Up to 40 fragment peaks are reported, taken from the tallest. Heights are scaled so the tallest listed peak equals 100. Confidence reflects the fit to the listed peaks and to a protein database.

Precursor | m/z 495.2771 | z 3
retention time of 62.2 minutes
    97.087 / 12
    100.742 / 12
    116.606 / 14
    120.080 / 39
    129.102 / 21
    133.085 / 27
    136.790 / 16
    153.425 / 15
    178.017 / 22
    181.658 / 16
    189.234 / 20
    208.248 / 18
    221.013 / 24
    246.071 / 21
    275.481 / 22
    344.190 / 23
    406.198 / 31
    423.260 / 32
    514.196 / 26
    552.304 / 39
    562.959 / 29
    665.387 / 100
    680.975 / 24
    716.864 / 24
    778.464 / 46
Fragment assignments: 120.08 is immonium F; 129.10 is y(1)-18; 344.19 is b(3); 406.20 is internal LEY; 423.26 is y(3); 552.30 is y(4); 665.39 is y(5); 778.46 is y(6)
Plausible peptides: {"KTNFSQILEYIK": 0.90}
Molecular formula: C69H110N16O20
Calculated monoisotopic mass: 1482.8082 Da
Mass error: +0.8 ppm
Matched intensity: 49%
Precursor neutral mass: 1482.809 Da
Order not fixed by the main ion series: K1-N3, F4-Q6, Y10-K12

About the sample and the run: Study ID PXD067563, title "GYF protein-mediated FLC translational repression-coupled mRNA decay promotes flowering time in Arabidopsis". Species of origin: Arabidopsis thaliana. Recorded for this sample: material: seedlings; time: 1 week old; genotype: gyf-1 complemented with pGYF1-GYF1-GFP; treatment: GFP-Trap pull-down; extract: GFP-Trap immunoprecipitate, on-bead digest. The proteins had been digested by trypsin. Note that the data were acquired on Orbitrap Eclipse with HCD fragmentation.